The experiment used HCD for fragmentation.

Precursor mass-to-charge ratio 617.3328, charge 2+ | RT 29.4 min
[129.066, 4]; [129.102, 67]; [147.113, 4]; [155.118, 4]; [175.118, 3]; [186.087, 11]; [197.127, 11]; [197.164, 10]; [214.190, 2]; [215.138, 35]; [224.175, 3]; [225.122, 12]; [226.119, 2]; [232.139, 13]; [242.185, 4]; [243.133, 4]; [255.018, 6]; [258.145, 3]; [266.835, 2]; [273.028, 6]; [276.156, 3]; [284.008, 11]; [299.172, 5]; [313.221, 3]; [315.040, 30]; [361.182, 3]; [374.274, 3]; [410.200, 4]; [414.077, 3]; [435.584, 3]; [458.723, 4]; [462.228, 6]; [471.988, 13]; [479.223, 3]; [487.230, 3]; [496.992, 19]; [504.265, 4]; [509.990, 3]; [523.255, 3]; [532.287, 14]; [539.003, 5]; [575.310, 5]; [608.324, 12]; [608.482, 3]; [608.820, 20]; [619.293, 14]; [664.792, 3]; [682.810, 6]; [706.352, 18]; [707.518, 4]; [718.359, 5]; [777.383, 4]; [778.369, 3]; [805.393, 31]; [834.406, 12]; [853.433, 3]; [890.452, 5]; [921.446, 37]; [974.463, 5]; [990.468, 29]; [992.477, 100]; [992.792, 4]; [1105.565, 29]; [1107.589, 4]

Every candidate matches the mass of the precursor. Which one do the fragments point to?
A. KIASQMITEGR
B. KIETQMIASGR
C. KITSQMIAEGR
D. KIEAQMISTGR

A - KIASQMITEGR. How many b and y ions does each candidate match? 12 for A, 5 for B, 6 for C and 5 for D.

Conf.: 0.99
Assigned peaks:
  175.118 y1
  214.190 a2
  224.175 b2-H2O
  232.139 y2
  242.185 b2
  313.221 b3
  361.182 y3
  462.228 y4
  575.310 y5
  608.324 precursor-H2O(2+)
  608.820 precursor-NH3(2+)
  706.352 y6
  834.406 y7
  921.446 y8
  974.463 y9-H2O
  992.477 y9
  1105.565 y10